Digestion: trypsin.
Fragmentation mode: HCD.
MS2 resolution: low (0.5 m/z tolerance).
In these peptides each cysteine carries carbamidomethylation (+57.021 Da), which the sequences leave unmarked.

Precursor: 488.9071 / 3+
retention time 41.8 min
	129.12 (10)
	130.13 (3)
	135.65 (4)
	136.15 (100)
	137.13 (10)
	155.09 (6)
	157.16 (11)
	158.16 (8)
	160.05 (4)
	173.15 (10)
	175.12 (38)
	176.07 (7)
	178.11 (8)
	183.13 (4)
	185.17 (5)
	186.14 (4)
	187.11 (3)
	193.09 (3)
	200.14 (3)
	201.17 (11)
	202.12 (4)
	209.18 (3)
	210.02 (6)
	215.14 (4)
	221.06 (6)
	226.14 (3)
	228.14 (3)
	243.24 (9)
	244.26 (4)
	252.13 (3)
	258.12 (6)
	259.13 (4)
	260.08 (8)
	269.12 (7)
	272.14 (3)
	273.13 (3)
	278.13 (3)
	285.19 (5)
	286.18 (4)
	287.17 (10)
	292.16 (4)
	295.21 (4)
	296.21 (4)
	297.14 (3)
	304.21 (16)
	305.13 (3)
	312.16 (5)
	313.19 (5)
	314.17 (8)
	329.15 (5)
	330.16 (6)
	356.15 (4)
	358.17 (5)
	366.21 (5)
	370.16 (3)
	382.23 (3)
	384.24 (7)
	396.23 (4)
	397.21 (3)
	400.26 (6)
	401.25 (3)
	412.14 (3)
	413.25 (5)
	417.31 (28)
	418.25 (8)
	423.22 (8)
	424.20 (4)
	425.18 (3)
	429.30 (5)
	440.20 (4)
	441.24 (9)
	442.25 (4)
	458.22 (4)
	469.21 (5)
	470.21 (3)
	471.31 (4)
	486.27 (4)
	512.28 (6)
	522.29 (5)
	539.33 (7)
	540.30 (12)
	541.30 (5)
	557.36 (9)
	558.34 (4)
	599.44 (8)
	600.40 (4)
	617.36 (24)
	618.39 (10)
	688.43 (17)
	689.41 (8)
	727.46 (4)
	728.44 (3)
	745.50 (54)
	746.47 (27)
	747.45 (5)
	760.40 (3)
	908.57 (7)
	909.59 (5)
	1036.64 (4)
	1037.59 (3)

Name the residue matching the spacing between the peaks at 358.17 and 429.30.
The residue mass of alanine (A) is 71.04, which matches the gap of 71.13.

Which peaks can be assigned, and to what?
175.12 y1+; 304.21 y2+; 417.31 y3+; 617.36 y5+; 688.43 y6+; 745.50 y7+; 908.57 y8+; 1036.64 y10+; 157.16 b2+; 358.17 b4+; 429.30 b5+; 486.27 b6+; 557.36 b7+; 287.17 y2-NH3+; 226.14 b3-H2O+; 540.30 b7-NH3+; 129.12 a2+; 136.15 Imm-Y; 418.25 y3+ 13C; 541.30 b7-NH3+ 13C; 558.34 b7+ 13C; 618.39 y5+ 13C; 689.41 y6+ 13C; 746.47 y7+ 13C; 909.59 y8+ 13C; 1037.59 y10+ 13C

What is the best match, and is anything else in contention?
VGSNAGAYGAEALER
Probability correct: 99%

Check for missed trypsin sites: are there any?
None present.